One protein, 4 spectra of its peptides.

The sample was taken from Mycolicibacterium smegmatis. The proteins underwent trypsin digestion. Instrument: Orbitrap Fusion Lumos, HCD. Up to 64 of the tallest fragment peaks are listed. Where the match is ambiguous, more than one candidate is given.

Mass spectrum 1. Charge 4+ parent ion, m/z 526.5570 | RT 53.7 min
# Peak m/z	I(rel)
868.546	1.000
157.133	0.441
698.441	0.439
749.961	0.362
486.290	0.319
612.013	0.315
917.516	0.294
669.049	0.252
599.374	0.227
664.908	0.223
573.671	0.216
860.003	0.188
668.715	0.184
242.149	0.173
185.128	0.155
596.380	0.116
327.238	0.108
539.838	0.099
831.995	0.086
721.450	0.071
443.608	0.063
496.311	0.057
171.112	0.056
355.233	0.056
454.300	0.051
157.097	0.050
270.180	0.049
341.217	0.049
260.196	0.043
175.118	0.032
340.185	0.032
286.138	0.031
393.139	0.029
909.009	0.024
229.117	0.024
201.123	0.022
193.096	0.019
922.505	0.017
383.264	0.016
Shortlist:
1. VGLDGYGLHIIERVPLPVR (secure)
Peak annotations:
157.10	b2
175.12	y1
270.18	b3
286.14	GLD internal
393.14	DGYG internal
443.61	y11³⁺
539.84	y9²⁺
573.67	y15³⁺
596.38	y10²⁺
612.01	y16³⁺
664.91	y11²⁺
668.72	y18³⁺
669.05	y18³⁺ 13C
721.45	y12²⁺
749.96	y13²⁺
860.00	y15²⁺
909.01	y16-NH3²⁺
917.52	y16²⁺
Probable co-eluting peptide: AIGLVLPELK [z=2] - b2 185.13, b3 242.15, y2 260.20, b4 355.23, b5 454.30, y4 486.29, y5 599.37, y6 698.44, y8 868.55

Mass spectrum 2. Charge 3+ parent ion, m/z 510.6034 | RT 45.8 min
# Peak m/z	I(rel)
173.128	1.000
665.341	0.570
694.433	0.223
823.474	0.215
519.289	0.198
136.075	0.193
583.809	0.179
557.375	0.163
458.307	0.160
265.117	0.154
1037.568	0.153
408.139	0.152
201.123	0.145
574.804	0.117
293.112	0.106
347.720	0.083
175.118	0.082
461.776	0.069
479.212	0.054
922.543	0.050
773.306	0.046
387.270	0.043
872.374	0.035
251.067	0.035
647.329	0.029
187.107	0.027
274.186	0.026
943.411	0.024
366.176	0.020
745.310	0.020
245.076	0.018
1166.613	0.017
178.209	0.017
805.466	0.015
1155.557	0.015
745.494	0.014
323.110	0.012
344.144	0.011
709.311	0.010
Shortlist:
1. SIYEDVEHVALVR (secure)
Peak annotations:
136.08	Imm-Y
173.13	a2
175.12	y1
201.12	b2
245.08	ED internal
265.12	YE-CO internal
274.19	y2
293.11	YE internal
344.14	EDV internal
347.72	y6²⁺
366.18	VEH internal
387.27	y3
408.14	YED internal
458.31	y4
461.78	y8²⁺
519.29	y9²⁺
557.38	y5
574.80	y10-H2O²⁺
583.81	y10²⁺
665.34	y11²⁺
694.43	y6
805.47	y7-H2O
823.47	y7
922.54	y8
1037.57	y9
1166.61	y10

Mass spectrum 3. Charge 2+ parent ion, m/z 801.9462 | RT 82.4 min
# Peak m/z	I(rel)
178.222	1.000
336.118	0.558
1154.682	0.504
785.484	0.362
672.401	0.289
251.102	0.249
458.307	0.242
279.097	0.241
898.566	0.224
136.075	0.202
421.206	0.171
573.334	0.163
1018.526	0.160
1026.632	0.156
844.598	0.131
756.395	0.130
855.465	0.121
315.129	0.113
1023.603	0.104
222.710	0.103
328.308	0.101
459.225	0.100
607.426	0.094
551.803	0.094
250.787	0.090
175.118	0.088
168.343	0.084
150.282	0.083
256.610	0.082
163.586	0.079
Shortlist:
1. DYGIGAQILVDLGIR (secure)
Peak annotations:
136.08	Imm-Y
175.12	y1
251.10	a2
279.10	b2
336.12	b3
458.31	y4
573.33	y5
672.40	y6
785.48	y7
898.57	y8
1026.63	y9
1154.68	y11

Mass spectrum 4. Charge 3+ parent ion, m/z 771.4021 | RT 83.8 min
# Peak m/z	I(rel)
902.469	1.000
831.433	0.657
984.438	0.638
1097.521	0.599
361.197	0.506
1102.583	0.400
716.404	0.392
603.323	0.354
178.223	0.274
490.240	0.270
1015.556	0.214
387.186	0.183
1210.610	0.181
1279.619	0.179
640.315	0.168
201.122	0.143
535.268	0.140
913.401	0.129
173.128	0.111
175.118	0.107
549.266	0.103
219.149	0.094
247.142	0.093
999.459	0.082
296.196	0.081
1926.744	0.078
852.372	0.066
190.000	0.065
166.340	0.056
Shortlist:
1. VFADDHDLALISIADLIEWR (secure)
Peak annotations:
173.13	IS-CO internal
175.12	y1
201.12	IS internal
219.15	a2
247.14	b2
361.20	y2
387.19	SIAD internal
490.24	y3
549.27	b10²⁺
603.32	y4
640.32	b12-H2O²⁺
716.40	y5
831.43	y6
902.47	y7
913.40	b8
984.44	b9
1015.56	y8
1097.52	b10
1102.58	y9
1210.61	b11
1279.62	b12-H2O

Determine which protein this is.
Riboflavin biosynthesis protein RibBA (ribAB, I7GAE8).

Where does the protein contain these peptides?
VFADDHDLALISIADLIEWR (183-202), SIYEDVEHVALVR (231-243), DYGIGAQILVDLGIR (340-354), VGLDGYGLHIIERVPLPVR (367-385).

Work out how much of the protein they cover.
Coverage: 67 of 439 residues, 15%.